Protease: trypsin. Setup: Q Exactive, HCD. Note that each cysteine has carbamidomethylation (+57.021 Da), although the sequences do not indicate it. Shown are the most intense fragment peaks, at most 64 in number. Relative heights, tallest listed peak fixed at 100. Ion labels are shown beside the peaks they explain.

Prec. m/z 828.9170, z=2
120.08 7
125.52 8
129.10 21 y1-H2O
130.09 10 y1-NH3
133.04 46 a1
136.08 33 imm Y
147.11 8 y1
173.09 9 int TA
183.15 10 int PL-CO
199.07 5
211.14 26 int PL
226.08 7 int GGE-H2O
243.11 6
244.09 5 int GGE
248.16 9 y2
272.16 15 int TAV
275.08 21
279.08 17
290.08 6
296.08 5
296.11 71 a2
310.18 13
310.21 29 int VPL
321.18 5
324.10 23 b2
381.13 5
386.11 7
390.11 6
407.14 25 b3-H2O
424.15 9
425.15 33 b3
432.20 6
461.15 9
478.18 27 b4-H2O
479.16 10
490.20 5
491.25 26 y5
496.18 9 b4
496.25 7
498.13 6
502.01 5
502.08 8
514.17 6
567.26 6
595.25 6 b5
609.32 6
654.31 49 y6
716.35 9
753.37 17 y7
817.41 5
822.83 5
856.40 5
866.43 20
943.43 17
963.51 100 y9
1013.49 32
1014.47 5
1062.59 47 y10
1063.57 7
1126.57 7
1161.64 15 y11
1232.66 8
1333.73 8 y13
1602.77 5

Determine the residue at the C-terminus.
Residue: lysine (K).

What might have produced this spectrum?
1. CYTAVVPLVYGGETK: 0.99